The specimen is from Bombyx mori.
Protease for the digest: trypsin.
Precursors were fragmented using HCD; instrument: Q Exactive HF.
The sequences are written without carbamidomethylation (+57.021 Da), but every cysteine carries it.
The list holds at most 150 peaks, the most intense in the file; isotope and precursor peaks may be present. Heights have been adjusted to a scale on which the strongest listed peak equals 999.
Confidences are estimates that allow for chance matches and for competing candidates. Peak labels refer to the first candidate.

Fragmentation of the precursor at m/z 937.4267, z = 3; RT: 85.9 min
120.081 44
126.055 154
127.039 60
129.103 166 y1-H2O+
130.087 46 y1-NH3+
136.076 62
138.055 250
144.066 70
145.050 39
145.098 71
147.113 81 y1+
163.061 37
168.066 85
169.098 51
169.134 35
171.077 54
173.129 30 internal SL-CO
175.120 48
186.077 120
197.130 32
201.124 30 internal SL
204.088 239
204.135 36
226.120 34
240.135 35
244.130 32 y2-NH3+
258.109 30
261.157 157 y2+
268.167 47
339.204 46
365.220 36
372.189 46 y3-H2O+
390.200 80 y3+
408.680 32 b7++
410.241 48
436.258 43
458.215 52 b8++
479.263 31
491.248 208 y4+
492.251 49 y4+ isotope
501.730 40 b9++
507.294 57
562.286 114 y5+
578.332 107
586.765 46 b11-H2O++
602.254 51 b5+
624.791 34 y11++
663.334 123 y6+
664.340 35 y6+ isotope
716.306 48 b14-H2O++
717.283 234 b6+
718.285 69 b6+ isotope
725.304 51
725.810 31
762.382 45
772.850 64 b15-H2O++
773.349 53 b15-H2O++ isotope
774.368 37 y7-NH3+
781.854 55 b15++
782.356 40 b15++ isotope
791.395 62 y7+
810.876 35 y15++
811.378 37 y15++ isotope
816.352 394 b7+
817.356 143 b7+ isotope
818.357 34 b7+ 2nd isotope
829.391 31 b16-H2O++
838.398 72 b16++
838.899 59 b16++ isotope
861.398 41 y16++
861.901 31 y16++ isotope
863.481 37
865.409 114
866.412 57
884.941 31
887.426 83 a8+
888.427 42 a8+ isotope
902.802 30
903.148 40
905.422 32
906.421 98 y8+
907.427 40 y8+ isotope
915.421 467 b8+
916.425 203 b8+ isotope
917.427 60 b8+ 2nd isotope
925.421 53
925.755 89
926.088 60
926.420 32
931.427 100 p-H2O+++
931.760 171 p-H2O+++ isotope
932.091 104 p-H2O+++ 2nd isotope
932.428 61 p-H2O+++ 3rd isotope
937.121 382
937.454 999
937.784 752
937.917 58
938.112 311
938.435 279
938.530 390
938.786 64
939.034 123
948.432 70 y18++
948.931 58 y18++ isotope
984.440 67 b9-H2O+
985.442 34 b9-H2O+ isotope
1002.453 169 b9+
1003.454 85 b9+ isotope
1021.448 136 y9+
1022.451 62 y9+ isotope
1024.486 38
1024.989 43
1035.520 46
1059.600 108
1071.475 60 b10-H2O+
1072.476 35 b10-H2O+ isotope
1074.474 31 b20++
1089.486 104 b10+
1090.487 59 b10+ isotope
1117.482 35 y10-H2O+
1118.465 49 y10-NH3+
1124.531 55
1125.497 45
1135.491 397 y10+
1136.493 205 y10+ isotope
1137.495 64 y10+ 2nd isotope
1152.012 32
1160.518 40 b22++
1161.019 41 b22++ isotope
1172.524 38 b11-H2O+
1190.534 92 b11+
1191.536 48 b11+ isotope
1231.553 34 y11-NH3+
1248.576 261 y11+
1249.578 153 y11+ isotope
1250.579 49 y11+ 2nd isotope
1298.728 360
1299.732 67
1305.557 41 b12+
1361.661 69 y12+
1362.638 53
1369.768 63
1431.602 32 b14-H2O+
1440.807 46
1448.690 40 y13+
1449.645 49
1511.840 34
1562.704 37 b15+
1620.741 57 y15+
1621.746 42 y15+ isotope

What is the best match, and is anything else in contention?
1. NRTDDDVVSSTN[+0.9840]GSLLNDDQTATENK (98%)

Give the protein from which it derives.
Chromo domain-containing protein (101740470, U3U9V0), residues 7 to 32.

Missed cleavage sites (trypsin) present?
The sequence shows 1: after R2.

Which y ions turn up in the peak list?
y1, y2, y3, y4, y5, y6, y7, y8, y9, y10, y11, y12, y13, y15, y16 and y18.